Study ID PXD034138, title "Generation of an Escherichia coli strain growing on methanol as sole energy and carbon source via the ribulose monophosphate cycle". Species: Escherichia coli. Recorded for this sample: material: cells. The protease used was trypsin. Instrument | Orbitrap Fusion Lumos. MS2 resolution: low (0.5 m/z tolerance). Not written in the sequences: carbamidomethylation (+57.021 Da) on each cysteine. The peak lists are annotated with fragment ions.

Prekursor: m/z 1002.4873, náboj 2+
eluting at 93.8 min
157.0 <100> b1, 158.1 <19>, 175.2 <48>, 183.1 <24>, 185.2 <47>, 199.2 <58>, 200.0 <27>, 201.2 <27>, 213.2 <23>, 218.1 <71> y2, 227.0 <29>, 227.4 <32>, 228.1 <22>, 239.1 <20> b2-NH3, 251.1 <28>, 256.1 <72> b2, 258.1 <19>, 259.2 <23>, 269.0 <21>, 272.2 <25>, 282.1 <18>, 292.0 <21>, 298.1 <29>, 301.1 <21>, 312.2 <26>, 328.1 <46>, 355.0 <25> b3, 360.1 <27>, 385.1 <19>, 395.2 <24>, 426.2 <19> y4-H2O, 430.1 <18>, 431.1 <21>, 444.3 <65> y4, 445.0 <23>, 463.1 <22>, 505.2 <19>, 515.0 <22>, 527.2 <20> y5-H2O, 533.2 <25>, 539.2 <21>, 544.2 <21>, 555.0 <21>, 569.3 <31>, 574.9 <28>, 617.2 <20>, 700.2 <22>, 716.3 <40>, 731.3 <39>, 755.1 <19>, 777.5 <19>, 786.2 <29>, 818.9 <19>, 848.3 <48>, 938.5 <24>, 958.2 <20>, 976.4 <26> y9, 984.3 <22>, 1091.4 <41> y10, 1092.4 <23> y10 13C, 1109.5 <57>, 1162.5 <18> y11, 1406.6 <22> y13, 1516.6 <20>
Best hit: [+43.0058]-LVVDQEDADGRFATPEAK
Chance of being right: 0.85
Lower-ranked matches: anything else [0.15]
Modifications: carbamylation on the N-terminus
Theoretical neutral mass: 2002.9596 Da
Precursor error: +0.2 ppm
Share of listed intensity explained: 27%
Bonds covered: 9 of 17
Protein's organism: Escherichia coli
Measured neutral mass: 2002.960 Da
Order not shown by the fragments: D4-Q5, E6-D7, G10-T14, P15-E16, A17-K18